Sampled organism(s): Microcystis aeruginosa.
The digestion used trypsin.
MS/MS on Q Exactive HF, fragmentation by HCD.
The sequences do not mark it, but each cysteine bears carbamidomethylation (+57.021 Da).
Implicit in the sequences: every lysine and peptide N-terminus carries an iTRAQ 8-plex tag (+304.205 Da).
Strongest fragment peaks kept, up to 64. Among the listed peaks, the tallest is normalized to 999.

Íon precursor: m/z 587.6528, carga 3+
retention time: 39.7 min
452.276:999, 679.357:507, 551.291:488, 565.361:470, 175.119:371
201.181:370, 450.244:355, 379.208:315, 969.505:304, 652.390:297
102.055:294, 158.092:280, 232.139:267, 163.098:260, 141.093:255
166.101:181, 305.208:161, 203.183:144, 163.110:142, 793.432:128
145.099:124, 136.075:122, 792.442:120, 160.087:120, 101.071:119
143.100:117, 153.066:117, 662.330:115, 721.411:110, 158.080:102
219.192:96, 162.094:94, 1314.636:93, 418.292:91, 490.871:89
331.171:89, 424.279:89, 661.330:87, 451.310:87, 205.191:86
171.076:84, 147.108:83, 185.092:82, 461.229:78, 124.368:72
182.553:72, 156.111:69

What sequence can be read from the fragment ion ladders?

Neutral precursor mass: 1759.937 Da, from m/z 587.6528 at charge 3+.

y ladder, starting at 19.018 for water plus a proton, read from the C-terminus:
y1 175.119: +156.101 = R
y2 232.139: +57.020 = G
y3 379.208: +147.069 = F
y4 450.244: +71.036 = A
y5 551.291: +101.047 = T
y6 679.357: +128.066 = Q
y7 792.442: +113.085 = L/I
What is left from the last y ion to MH+: 968.50 = a stretch that the mass alone does not identify

b ladder (N-terminus first), start = proton (1.007):
b1 452.276: +451.269 = F with the terminal +304.21
b2 565.361: +113.085 = L/I
b3 652.390: +87.029 = S
b? 969.505: +317.115 = perhaps M + W (order unknown)

Partial sequence: FLS(317.115 Da)LQTAFGR. Each L may be isoleucine.

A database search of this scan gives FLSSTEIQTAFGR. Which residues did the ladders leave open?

- STE: calculated 317.122, observed 317.115
Peptide mass: 1759.941 Da (calculated).

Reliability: 99%
Annotation: y_1 +R (175.119), y_2 +G (232.139), y_3 +F (379.208), y_4 +A (450.244), y_5 +T (551.291), y_6 +Q (679.357), y_7 +I (792.442), b_1 +F (452.276), b_2 +L (565.361), b_3 +S (652.390), b_6 +STE (969.505), y_1-NH3 (158.092), y_6-H2O (661.330), y_6-NH3 (662.330), y_6-H2O++ (331.171), b_4-H2O (721.411), a_1 (424.279), immonium Q (101.071), immonium E (102.055)